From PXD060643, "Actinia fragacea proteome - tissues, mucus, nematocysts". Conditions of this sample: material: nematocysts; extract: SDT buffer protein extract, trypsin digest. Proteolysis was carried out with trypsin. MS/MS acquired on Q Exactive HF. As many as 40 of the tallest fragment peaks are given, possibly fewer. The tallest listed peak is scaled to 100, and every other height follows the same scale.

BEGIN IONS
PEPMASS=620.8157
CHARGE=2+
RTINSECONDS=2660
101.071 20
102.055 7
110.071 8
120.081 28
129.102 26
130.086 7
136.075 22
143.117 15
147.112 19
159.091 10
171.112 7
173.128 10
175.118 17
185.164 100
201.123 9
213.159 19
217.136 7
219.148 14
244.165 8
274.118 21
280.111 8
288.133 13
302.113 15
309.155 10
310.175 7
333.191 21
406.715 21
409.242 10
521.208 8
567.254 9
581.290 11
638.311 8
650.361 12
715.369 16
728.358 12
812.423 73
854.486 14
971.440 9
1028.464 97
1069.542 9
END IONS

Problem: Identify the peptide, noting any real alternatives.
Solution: VIGGGEFGDVYK
Estimated confidence: secure

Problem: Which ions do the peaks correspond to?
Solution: 102.055 [imm. E], 120.081 [imm. F], 129.102 [y1-H2O], 130.086 [y1-NH3], 136.075 [imm. Y], 143.117 [int IG-CO], 147.112 [y1], 171.112 [int IG], 185.164 [a2], 213.159 [b2], 310.175 [y2], 409.242 [y3], 581.290 [y5], 728.358 [y6], 971.440 [y9], 1028.464 [y10]

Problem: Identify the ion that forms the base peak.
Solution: The ion a2 accounts for m/z 185.164: the first 2 residues (VI), charge 1+, minus CO.

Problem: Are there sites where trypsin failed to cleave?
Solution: The peptide contains none.

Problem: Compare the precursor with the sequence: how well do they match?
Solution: The m/z should be 620.8141 in theory, so the error is +2.7 ppm.